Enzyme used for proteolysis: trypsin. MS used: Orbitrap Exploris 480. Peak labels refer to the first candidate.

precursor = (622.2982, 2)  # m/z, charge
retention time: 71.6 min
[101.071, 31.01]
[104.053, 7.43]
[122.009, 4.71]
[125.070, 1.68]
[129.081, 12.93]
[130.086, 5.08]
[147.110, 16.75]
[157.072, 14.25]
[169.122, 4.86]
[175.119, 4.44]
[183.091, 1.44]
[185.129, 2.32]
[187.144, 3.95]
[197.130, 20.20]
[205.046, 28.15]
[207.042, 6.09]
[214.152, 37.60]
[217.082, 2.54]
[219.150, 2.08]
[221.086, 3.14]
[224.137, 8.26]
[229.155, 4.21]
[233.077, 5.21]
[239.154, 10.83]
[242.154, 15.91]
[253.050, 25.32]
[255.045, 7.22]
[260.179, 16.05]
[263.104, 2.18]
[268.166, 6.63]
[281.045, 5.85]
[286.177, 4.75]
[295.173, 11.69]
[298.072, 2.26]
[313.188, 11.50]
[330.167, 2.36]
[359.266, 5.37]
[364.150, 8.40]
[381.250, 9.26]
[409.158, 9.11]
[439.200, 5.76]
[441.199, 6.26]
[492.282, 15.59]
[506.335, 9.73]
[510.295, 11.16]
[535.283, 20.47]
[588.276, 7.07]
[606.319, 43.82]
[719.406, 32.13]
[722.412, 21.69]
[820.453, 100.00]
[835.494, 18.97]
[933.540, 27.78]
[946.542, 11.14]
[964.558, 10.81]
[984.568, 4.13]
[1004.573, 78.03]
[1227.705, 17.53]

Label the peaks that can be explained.
101.071  imm Q
253.050  a2
722.412  y6
835.494  y7
506.335  y4
104.053  imm M
281.045  b2
359.266  y3
130.086  y1-NH3
122.009  a1

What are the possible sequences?
#1 C[Methylthio]MQLTDFVIK (very high, 99%)

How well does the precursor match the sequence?
Calculated m/z 622.2978 implies an error of +0.6 ppm.

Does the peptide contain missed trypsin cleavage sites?
The peptide contains none.

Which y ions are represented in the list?
y3, y4, y6 and y7.